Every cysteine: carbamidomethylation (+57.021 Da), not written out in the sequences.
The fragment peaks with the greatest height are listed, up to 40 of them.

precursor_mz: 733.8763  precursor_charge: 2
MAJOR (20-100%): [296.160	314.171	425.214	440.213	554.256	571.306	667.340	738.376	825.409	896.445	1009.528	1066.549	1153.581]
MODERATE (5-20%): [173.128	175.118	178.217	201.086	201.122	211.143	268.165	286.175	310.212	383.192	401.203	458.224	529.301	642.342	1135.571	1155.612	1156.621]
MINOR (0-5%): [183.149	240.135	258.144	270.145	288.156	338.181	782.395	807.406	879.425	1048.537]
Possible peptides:
1. (+42.01)-ASLSGLASALESYR	almost certain, 99%
Modifications: acetylation on the N-terminus
Molecular formula: C63H103N17O23
Theoretical neutral mass: 1465.7413 Da
Precursor error: -2.2 ppm
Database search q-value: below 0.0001
Source protein: Peroxisomal membrane protein 11C (PEX11G, Q96HA9)
Position in protein: 2-15
Protein's organism: Homo sapiens
Marked peaks: 896.45 y8; 825.41 y7; 1153.58 y11; 1066.55 y10; 440.21 b5-H2O; 314.17 b3; 296.16 b3-H2O; 738.38 y6; 1009.53 y9; 571.31 b6; 667.34 y5; 554.26 y4; 425.21 y3; 458.22 b5; 383.19 b4-H2O; 401.20 b4; 286.18 a3; 201.09 b2; 175.12 y1; 642.34 b7; 173.13 int(SL-CO); 1135.57 y11-H2O; 201.12 int(SL); 288.16 int(SLS); 782.40 b9-H2O; 338.18 y2; 258.14 int(LSG); 879.43 y8-NH3; 270.15 int(SLS-H2O); 240.14 int(LSG-H2O); 1048.54 y10-H2O

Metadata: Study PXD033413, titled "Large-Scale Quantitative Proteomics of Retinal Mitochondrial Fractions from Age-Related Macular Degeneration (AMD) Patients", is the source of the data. The biological material was derived from Homo sapiens. Recorded for this sample: material: retinal pigment epithelium, organelle-enriched fraction; clinical group: no AMD (Minnesota Grading System stage 1). Protease: trypsin. MS instrument: Orbitrap Fusion Lumos.